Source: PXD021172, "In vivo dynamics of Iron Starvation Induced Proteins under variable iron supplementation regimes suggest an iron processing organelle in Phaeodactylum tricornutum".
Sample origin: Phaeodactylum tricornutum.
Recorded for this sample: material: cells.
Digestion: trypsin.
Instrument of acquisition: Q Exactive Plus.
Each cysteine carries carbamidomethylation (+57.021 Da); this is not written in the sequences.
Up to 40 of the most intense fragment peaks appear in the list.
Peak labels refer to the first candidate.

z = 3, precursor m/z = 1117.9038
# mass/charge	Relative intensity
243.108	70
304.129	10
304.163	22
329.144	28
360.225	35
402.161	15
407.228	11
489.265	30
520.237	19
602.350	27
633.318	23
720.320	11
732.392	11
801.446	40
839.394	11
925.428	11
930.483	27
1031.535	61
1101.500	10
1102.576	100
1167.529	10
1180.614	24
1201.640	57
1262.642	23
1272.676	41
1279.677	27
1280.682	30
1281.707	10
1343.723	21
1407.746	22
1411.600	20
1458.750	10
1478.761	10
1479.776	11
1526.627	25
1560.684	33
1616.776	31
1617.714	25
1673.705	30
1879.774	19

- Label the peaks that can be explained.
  {"b3-H2O": 304.129, "internal QAE": 329.144, "y3": 360.225, "internal QGTD": 402.161, "y4": 489.265, "y5": 602.350, "y7": 801.446, "y8": 930.483, "y9": 1031.535, "y10": 1102.576, "b10": 1180.614, "y11": 1201.640, "b11-NH3": 1262.642, "y12": 1272.676, "b11": 1279.677, "b11 13C": 1280.682, "y13": 1343.723, "b12": 1407.746, "y14": 1458.750, "b13": 1478.761, "b13 13C": 1479.776}

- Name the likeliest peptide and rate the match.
  YTGLLDKLEFVQAEQGTDAAVATEAQLENVK
Conf.: firm, 99%

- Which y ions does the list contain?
  y3, y4, y5, y7, y8, y9, y10, y11, y12, y13 and y14.